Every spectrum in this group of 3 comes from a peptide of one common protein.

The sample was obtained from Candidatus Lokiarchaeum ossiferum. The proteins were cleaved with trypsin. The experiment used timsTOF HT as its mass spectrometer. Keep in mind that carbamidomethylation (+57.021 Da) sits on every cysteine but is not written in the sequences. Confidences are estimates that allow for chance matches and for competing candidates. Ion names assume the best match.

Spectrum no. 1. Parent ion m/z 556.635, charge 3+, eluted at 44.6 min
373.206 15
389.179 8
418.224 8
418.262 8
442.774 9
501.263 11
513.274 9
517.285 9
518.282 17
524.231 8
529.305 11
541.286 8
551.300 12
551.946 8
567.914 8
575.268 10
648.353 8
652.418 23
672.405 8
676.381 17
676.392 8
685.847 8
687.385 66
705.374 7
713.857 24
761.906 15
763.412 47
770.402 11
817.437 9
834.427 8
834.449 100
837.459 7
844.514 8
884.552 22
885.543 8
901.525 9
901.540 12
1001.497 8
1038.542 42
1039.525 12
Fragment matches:
373.206 → y3
517.285 → b5
529.305 → y4
648.353 → b12^2
676.381 → y5
687.385 → b7
713.857 → y13^2
763.412 → y6
770.402 → y14^2
817.437 → b8-NH3
834.449 → b8
1038.542 → y9
Interpretation: KLGSMLGFASFRPEK
Conf.: 99%

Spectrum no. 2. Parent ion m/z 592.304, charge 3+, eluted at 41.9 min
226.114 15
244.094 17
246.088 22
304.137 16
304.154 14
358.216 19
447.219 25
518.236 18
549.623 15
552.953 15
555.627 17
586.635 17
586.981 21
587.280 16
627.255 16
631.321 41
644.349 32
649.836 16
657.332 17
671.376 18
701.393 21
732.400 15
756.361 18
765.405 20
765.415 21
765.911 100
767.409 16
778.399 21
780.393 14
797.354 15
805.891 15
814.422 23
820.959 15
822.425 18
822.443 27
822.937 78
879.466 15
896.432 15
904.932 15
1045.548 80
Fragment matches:
246.088 → b2
518.236 → y4
586.635 → prec-NH3^3
631.321 → y5
644.349 → y11^2
765.415 → y13^2
778.399 → y6
805.891 → b14-H2O^2
822.425 → y14^2
1045.548 → y9
Interpretation: MNELNKPGLFLCPNK
Conf.: 99%

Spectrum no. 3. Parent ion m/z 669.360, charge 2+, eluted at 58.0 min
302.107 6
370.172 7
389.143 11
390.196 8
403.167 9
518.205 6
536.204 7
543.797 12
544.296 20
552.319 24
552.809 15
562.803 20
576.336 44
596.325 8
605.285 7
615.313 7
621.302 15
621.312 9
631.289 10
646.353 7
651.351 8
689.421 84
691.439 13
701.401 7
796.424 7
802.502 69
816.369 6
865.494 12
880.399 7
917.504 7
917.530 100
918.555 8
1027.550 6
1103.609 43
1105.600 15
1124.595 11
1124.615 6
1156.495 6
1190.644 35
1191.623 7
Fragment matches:
389.143 → int. SWD
518.205 → b4-H2O
543.797 → y9-NH3^2
576.336 → y5
631.289 → b5-H2O
689.421 → y6
802.502 → y7
917.530 → y8
1103.609 → y9
1190.644 → y10
Interpretation: FSWDLINTTLK
Conf.: 99%

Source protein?
Helicase ATP-binding domain-containing protein (NEF87_001046, A0ABY6HQD2).

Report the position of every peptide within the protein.
MNELNKPGLFLCPNK (78-92), FSWDLINTTLK (248-258), KLGSMLGFASFRPEK (700-714).

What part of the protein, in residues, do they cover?
The sequence coverage is 41 of 849 residues, equal to 5%.